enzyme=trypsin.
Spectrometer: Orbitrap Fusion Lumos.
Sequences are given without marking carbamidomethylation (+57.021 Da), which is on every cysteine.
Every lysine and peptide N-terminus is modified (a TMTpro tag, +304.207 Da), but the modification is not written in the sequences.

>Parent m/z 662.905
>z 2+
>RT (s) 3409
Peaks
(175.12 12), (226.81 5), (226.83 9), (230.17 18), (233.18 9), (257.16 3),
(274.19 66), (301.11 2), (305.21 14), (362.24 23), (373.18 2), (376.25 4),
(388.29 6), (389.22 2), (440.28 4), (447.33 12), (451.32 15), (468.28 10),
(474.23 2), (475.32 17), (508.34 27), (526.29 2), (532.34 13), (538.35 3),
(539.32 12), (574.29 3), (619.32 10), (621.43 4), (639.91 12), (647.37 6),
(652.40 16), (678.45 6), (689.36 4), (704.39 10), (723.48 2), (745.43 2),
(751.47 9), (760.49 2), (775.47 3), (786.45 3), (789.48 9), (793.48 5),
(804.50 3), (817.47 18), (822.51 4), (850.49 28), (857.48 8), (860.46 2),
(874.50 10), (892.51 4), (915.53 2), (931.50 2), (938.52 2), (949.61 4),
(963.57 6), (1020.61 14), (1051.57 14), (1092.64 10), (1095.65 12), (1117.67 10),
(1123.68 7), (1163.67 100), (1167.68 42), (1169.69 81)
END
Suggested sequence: GIGS[Formyl]GLGK
Certainty: 90%
Elemental formula: C46[13C]14H103N11[15N]4O17
Calculated mass: 1323.8007 Da
Explained intensity: 29%
Bond coverage: 7 of 7
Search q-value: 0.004
Observed mass: 1323.795 Da
Residues whose order the peaks leave open: none
Matched peaks:
- 305.21: whole tag
- 362.24: b1+
- 447.33: a2+
- 451.32: y1+
- 475.32: b2+
- 508.34: y2+
- 532.34: b3+
- 621.43: y3+
- 647.37: b4+
- 678.45: y4+
- 704.39: b5+
- 775.47: y5-H2O+
- 789.48: a6+
- 793.48: y5+
- 817.47: b6+
- 850.49: y6+
- 874.50: b7+
- 963.57: y7+